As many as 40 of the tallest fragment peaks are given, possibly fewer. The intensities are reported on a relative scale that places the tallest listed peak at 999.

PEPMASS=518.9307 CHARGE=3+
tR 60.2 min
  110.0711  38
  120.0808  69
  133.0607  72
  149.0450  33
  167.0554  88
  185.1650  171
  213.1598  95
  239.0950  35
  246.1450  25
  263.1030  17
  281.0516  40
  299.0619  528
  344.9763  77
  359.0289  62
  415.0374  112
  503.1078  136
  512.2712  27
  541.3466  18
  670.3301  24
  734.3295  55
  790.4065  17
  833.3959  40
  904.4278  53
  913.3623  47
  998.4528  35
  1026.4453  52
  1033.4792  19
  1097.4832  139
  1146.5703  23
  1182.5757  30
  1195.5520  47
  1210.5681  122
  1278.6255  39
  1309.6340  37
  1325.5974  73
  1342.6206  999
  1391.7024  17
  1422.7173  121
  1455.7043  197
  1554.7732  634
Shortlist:
1) VLFDTM(ox)QHHLALN (strong)
Modified residues: oxidation on M6 | Chemical formula: C69H107N19O20S | Intensity explained: 59% | Bonds covered: 5 of 12 | From protein: Microtubule-associated protein 1B (MAP1B, P46821) | Protein's organism: Homo sapiens | Precursor neutral mass: 1553.770 Da | Residues the ladder does not order: D4-A11
Peak identities: 110.0711 -> imm. H | 120.0808 -> imm. F | 133.0607 -> y1 | 185.1650 -> a2 | 213.1598 -> b2 | 246.1450 -> y2 | 263.1030 -> int(FD) | 1195.5520 -> y10 | 1278.6255 -> y11-CH4SO | 1309.6340 -> b11 | 1325.5974 -> y11-NH3 | 1342.6206 -> y11 | 1391.7024 -> y12-CH4SO | 1422.7173 -> b12 | 1455.7043 -> y12 | 1554.7732 -> prec

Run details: Organism(s): Homo sapiens. The sample: run type: fraction series; strain: SK-N-MC expressing HLA-A*02:01; material: cells; health: Ewing sarcoma; treatment: untreated; extract: HLA class I peptides (bb7.2 immunoprecipitation); fraction: 5. Proteolytic digestion was not part of the sample preparation. Run on Orbitrap Fusion.